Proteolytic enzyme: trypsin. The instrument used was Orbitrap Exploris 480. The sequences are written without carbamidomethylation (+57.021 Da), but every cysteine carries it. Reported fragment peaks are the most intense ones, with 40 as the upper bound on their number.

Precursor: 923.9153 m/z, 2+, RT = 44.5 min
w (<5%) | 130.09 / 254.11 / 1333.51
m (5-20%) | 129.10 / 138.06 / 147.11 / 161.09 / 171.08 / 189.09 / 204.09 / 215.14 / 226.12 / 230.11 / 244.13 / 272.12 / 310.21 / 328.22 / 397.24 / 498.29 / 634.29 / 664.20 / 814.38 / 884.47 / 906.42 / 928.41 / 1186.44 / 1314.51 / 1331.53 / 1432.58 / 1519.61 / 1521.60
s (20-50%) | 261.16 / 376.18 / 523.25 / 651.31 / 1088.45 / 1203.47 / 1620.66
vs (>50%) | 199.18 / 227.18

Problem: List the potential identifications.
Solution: LITSTQDCNYQFDNK
Confidence in the match: 99%

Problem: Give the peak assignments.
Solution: 147.11: y(1), 261.16: y(2), 376.18: y(3), 523.25: y(4), 651.31: y(5), 814.38: y(6), 928.41: y(7), 1088.45: y(8), 1203.47: y(9), 1331.53: y(10), 1432.58: y(11), 1519.61: y(12), 1620.66: y(13), 227.18: b(2), 328.22: b(3), 129.10: y(1)-H2O, 130.09: y(1)-NH3, 244.13: y(2)-NH3, 634.29: y(5)-NH3, 1186.44: y(9)-NH3, 1314.51: y(10)-NH3, 310.21: b(3)-H2O, 397.24: b(4)-H2O, 498.29: b(5)-H2O, 199.18: a(2), 161.09: int(TS-CO), 171.08: int(TS-H2O), 189.09: int(TS), 215.14: int(IT), 230.11: int(TQ)

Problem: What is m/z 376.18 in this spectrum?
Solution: The annotation at m/z 376.18 is y(3), which stands for the last 3 residues (DNK), charge 1+.

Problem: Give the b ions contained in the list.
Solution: b2 and b3.

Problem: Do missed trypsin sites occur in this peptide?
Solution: Zero missed sites.